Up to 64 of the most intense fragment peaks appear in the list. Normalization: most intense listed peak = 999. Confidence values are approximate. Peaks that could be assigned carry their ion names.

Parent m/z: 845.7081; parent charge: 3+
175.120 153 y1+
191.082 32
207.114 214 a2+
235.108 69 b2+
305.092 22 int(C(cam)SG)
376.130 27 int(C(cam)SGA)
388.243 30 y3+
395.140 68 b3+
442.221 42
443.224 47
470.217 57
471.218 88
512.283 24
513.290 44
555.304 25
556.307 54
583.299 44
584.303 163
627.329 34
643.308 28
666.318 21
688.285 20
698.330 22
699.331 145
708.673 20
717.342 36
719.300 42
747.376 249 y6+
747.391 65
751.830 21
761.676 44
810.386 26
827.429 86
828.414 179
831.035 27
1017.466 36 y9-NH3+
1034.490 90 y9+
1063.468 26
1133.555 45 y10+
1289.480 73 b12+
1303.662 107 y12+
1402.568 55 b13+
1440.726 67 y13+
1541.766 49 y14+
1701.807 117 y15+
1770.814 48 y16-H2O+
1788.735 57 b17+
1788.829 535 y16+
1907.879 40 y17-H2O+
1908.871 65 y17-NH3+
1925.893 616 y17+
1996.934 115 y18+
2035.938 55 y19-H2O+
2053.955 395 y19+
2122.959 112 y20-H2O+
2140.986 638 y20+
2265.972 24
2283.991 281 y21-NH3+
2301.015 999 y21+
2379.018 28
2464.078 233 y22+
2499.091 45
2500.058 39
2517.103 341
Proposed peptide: AYC(cam)SGAHSC(cam)THGLVTADTEEGRR [99%]
Chemical formula: C101H159N35O38S2
Calculated monoisotopic mass: 2534.1027 Da
Mass error: -0.1 ppm
Matched intensity: 75%
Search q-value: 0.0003
From protein: Acyl-CoA dehydrogenase, middle domain (SRIMR7_00525, A0ABY3YSB8)
Position in protein: 116-138
Residues whose order the peaks leave open: T15-D17, T18-E20, G21-R22

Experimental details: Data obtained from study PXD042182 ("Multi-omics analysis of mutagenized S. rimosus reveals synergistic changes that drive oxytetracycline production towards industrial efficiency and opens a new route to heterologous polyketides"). The specimen is from Streptomyces rimosus subsp. rimosus. Conditions of this sample: material: cells. Proteolytic enzyme: trypsin. The experiment used Q Exactive HF as its mass spectrometer. Peaks come from MaxQuant's processed lists, in which most multiply charged fragments are given as 1+.